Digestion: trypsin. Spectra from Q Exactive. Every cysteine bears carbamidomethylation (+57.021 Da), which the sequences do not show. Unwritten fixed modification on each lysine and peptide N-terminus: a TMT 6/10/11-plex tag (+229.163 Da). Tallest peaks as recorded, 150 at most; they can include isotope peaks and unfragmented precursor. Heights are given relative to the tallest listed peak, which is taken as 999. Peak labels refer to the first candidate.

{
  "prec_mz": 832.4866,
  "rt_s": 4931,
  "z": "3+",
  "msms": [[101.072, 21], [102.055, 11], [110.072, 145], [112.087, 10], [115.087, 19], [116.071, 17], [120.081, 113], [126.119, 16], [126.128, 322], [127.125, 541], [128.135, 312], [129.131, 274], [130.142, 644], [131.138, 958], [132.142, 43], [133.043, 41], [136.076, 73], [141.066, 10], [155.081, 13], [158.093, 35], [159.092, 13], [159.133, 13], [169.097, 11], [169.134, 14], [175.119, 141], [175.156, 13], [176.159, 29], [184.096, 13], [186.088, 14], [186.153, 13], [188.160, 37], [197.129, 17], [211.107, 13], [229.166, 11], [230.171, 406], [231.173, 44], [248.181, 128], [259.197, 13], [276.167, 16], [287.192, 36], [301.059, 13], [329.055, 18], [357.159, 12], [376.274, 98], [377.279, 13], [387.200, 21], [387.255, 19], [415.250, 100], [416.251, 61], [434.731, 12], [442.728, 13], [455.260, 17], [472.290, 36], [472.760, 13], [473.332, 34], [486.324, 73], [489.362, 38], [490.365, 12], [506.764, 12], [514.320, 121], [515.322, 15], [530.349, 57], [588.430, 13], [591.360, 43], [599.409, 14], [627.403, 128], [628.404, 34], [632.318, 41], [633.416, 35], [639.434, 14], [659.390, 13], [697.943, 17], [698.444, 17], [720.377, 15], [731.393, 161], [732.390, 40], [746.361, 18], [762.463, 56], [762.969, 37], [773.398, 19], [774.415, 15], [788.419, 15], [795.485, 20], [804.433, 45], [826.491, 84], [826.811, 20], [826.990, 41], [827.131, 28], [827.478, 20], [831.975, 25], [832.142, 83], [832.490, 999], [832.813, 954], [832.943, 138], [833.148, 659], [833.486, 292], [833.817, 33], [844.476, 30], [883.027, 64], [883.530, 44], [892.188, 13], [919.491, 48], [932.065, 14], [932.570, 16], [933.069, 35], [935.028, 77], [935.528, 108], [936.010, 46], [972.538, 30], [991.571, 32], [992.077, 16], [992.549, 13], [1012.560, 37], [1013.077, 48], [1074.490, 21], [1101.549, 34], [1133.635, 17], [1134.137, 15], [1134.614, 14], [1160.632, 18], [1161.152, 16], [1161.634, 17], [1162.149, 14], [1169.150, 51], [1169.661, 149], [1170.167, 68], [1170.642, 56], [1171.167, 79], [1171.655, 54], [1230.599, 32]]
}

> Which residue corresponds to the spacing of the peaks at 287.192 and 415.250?
A residue mass of 128.059, that of glutamine (Q), matches the observed gap of 128.058.

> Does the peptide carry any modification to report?
Negative.

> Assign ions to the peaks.
  101.07 imm Q
  102.06 imm E
  112.09 imm R-NH3
  126.12 reporter
  126.13 reporter
  127.13 reporter
  128.14 reporter
  129.13 reporter
  130.14 reporter
  131.14 reporter
  132.14 reporter 13C
  133.04 imm C(cam)
  158.09 y1-NH3
  175.12 y1
  230.17 intact tag
  231.17 intact tag 13C
  259.20 a1
  276.17 y2
  287.19 b1
  357.16 VCP internal
  387.26 a2
  415.25 b2
  416.25 b2 13C
  455.26 y4-NH3
  472.29 y4
  486.32 a3
  514.32 b3
  515.32 b3 13C
  599.41 a4
  627.40 b4
  628.40 b4 13C
  632.32 y5
  633.42 b8++
  697.94 b9++
  698.44 b9++ 13C
  731.39 y6
  732.39 y6 13C
  762.46 b10++
  762.97 b10++ 13C
  795.49 b6
  826.49 b11++
  826.81 precursor-NH3+++
  826.99 b11++ 13C
  832.49 precursor+++
  844.48 y7
  883.03 b12++
  883.53 b12++ 13C
  935.03 y14++
  935.53 y14++ 13C
  972.54 y8
  991.57 y15++
  992.08 y15++ 13C

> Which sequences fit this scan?
GQVLPALKEEQLVCPVTR [very strong]

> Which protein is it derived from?
Carboxypeptidase N subunit 2 (CPN2, A0ABI7ZCT4), residues 446 to 463.

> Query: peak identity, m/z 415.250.
m/z 415.250 = b2; the first 2 residues (GQ), charge 1+.